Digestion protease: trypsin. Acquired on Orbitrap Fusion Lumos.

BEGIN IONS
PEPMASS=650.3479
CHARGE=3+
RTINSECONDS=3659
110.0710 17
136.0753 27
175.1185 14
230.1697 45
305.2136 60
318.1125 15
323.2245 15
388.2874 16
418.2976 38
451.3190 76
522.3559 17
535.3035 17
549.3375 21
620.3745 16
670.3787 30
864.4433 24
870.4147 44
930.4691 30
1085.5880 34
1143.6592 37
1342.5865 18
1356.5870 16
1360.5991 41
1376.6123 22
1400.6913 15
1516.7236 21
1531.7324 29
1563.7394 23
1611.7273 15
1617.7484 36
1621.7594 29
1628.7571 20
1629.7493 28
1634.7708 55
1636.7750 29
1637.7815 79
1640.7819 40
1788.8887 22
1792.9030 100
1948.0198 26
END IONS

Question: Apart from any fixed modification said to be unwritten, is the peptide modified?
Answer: Yes, the peptide has a TMTpro tag on the N-terminus and a TMTpro tag on K11.

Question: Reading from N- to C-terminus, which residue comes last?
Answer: K, lysine.

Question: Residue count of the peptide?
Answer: 11 residues in total.

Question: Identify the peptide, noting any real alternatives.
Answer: {"[TMTpro]-LMAEDEEGYRK[TMTpro]": "99%"}

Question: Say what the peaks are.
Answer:
y1: 451.3190
y6: 1085.5880
y9: 1400.6913
y10: 1531.7324
b1: 418.2976
b2: 549.3375
b3: 620.3745
b5: 864.4433
immonium Y: 136.0753
tag ion: 305.2136

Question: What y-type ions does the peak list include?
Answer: y1, y6, y9 and y10.

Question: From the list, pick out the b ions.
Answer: b1, b2, b3 and b5.

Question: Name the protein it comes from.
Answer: SWI/SNF-related matrix-associated actin-dependent regulator of chromatin subfamily A member 2 (Smarca2, Q6DIC0), residues 511 to 521 (other genes whose proteins hold it: 1).

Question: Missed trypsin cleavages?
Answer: 1 (after R10).